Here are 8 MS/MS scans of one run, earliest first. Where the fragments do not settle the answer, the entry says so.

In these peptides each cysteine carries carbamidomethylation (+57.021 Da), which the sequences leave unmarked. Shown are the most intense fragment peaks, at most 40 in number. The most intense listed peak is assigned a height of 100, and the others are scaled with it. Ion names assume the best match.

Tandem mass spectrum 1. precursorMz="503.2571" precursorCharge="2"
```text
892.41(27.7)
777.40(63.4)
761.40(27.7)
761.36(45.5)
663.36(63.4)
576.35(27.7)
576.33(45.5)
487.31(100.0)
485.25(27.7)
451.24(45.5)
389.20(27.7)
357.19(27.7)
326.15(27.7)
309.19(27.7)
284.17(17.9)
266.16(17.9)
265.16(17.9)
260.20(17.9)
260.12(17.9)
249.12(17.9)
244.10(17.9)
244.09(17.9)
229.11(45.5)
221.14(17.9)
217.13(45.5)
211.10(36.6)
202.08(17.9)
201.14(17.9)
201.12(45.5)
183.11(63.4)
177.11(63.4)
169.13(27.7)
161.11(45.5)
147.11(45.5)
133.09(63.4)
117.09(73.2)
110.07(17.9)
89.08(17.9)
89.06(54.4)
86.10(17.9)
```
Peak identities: 147.11 = y_1+; 201.12 = a_2+; 211.10 = b_2-H2O+; 229.11 = b_2+; 260.12 = int SAT; 260.20 = y_2+; 389.20 = y_8++; 576.33 = y_6+; 663.36 = y_7+; 777.40 = y_8+
Peptide call: EVNSGSATLK
Confidence: 0.90
Elemental formula: C41H72N12O17 | Theoretical neutral mass: 1004.5138 Da | Intensity explained: 28% | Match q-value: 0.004 | Protein match: Tryptophan synthase beta chain (trpB, P56142) | Position in protein: 156-165 | Organism: Helicobacter pylori | Residues whose order the peaks leave open: E1-V2, G5-T8

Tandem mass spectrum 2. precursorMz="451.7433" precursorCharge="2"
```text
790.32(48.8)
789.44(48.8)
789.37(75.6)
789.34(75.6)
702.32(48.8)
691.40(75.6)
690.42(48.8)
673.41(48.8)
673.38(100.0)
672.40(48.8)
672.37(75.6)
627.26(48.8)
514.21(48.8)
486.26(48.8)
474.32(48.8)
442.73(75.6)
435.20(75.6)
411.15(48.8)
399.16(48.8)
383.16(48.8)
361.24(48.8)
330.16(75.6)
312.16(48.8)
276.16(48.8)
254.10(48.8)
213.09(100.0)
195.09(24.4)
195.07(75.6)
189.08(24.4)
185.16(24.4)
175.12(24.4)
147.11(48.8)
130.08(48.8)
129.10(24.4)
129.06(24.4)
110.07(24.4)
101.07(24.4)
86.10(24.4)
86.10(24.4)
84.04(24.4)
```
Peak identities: nothing assigned
Peptide call: no peptide assigned

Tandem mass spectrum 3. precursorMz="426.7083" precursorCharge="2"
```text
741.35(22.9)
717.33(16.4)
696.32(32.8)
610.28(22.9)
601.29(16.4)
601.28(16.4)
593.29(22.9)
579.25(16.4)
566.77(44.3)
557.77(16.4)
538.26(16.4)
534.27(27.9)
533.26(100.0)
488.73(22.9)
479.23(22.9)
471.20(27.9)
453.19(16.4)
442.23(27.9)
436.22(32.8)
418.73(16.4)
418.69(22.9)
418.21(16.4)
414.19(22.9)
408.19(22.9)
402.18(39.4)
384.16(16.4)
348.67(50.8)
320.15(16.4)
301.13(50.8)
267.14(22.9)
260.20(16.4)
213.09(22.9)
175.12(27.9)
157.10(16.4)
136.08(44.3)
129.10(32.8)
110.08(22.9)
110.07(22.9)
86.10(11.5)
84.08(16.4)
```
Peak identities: nothing assigned
Peptide call: unidentified

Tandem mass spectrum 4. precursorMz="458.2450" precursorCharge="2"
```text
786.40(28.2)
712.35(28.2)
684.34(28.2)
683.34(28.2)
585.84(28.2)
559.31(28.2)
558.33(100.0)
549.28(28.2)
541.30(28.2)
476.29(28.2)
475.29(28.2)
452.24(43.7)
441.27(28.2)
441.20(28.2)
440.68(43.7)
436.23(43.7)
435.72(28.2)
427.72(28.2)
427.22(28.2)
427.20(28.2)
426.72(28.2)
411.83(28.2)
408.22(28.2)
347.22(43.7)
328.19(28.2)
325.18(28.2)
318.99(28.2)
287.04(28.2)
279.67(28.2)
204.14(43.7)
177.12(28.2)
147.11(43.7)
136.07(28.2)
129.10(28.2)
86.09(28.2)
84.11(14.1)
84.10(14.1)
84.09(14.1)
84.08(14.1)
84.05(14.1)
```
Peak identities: nothing assigned
Peptide call: none found

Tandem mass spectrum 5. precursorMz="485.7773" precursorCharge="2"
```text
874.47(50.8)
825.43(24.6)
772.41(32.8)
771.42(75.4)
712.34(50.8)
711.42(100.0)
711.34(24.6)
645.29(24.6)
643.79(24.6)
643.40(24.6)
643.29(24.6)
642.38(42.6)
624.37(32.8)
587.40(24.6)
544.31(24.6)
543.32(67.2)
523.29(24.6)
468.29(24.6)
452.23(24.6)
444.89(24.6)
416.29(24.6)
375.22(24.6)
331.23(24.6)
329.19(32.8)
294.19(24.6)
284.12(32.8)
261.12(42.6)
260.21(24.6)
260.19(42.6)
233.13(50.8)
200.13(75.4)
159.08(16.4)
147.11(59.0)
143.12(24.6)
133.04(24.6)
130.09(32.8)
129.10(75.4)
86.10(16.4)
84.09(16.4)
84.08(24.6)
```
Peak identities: 84.08 = immonium K-NH3; 129.10 = y_1-H2O+; 130.09 = y_1-NH3+; 147.11 = y_1+; 200.13 = b_2+; 260.19 = y_2+; 284.12 = int PDA; 329.19 = b_3+; 331.23 = y_3+; 543.32 = y_5+; 544.31 = y_5+ 13C; 624.37 = y_6-H2O+; 642.38 = y_6+; 711.34 = b_7+; 771.42 = y_7+
Peptide call: AKEVPDAIK
Confidence: 0.99
Elemental formula: C43H75N11O14 | Theoretical neutral mass: 969.5495 Da | Intensity explained: 46% | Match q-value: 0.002 | Protein match: Small ribosomal subunit protein uS5 (rpsE, P66572) | Position in protein: 51-59 | Organism: Helicobacter pylori | Residues whose order the peaks leave open: A1-K2, P5-D6

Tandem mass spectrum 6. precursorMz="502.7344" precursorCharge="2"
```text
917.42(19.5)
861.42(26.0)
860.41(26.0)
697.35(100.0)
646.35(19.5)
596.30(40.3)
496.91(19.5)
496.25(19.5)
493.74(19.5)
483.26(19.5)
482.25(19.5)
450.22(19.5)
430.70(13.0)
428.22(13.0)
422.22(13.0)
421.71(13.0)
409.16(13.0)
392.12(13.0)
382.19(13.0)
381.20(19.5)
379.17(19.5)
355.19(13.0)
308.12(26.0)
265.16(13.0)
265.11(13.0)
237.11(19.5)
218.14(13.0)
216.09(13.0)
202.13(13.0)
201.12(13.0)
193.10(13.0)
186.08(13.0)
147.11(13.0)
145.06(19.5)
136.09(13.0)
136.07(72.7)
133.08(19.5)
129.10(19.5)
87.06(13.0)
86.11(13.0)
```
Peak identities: 129.10 = y_1-H2O+; 136.07 = immonium Y; 145.06 = b_2+; 147.11 = y_1+; 201.12 = y_2-NH3+; 216.09 = int TN; 218.14 = y_2+; 308.12 = b_3+; 381.20 = y_3+; 409.16 = b_4+; 421.71 = y_7-H2O++; 422.22 = y_7-H2O++ 13C; 430.70 = y_7++; 482.25 = y_4+; 493.74 = parent-H2O++; 596.30 = y_5+; 697.35 = y_6+; 860.41 = y_7+; 917.42 = y_8+
Peptide call: SGYTNTYAK
Confidence: 0.99
Elemental formula: C44H65N11O16 | Theoretical neutral mass: 1003.4611 Da | Intensity explained: 59% | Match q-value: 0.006 | Residues whose order the peaks leave open: none

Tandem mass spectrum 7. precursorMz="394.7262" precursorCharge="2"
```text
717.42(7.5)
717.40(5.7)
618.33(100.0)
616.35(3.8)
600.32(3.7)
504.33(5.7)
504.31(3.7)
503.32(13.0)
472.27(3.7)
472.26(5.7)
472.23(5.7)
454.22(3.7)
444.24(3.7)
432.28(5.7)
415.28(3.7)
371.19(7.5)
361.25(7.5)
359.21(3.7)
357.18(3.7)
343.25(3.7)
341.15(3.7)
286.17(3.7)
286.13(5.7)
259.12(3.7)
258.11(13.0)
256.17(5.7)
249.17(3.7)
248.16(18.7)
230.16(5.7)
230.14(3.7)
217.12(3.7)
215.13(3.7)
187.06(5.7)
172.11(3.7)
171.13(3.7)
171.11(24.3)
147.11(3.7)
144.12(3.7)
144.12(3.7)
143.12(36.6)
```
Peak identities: 143.12 = a_2+; 144.12 = a_2+ 13C; 147.11 = y_1+; 171.11 = b_2+; 172.11 = b_2+ 13C; 258.11 = int AEG; 357.18 = b_4+; 432.28 = y_4+; 472.27 = y_5-NH3+; 600.32 = y_6-H2O+; 618.33 = y_6+
Peptide call: VAEGSVVK
Confidence: 0.25
Not ruled out: something else (prob. 0.75)

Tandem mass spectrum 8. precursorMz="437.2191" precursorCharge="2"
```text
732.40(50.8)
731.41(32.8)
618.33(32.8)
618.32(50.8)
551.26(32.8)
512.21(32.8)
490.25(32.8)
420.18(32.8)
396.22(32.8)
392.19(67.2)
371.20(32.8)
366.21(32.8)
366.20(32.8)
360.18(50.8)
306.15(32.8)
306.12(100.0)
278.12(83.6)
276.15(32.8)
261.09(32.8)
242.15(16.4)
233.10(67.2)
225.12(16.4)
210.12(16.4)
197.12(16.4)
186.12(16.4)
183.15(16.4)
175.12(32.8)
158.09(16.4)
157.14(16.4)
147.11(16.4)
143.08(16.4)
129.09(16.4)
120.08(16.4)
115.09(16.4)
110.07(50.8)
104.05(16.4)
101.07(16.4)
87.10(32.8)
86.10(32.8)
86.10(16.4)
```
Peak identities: nothing assigned
Peptide call: no peptide assigned

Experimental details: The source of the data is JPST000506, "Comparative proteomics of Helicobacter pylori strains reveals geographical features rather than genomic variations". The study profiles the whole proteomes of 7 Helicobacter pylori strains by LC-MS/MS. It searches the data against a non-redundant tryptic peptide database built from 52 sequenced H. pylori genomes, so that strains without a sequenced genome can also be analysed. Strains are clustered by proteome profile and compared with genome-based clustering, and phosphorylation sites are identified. Experimental condition: organism: Helicobacter pylori. Enzyme used for proteolysis: trypsin.